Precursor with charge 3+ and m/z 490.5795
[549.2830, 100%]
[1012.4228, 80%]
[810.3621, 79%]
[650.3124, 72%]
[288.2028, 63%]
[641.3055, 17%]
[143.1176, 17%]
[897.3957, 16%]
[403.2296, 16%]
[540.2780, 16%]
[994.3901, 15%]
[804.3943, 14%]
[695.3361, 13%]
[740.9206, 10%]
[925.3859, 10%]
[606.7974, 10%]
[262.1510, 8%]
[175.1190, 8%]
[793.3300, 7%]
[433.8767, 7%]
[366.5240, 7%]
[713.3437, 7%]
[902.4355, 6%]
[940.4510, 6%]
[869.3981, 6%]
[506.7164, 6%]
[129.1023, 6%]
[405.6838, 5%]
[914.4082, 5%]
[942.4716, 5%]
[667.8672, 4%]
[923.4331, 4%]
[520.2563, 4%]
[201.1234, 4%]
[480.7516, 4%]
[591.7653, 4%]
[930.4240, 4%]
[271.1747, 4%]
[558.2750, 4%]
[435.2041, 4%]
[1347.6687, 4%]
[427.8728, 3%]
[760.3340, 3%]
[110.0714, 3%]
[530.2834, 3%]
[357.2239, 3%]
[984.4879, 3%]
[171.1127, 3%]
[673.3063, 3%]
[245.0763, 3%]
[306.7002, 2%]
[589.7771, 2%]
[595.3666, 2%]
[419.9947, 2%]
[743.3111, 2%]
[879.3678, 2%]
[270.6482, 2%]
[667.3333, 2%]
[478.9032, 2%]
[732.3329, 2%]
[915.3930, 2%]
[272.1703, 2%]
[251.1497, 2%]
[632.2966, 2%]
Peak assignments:
- immonium H, 110.07
- a2, 143.12
- b2, 171.11
- y1, 175.12
- internal LS, 201.12
- y4(2+), 270.65
- y2-NH3, 271.17
- y2, 288.20
- y3, 403.23
- y10(3+), 433.88
- y7(2+), 480.75
- y8-H2O(2+), 540.28
- y8(2+), 549.28
- internal HRTY, 558.28
- b10(2+), 591.77
- y9(2+), 606.80
- y10-H2O(2+), 641.31
- y10(2+), 650.31
- y6, 804.39
Suggested sequence: GLSDHRTYHDLR (prob. 0.99)
Modified residues: none | Calculated mass: 1468.7171 Da | Explained intensity: 50% | Cleavages seen: 9 of 11 | Measured neutral mass: 1468.717 Da | Residues the ladder does not order: G1-L2, T7-Y8

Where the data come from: Source species: Mus musculus. Recorded for this sample: strain: CBB6F1; material: mandible (dentary); genotype: wild type; treatment: post-mortem at 21 °C; time: 24 h post-mortem. The sample was digested using trypsin. The measurements were made on Q Exactive.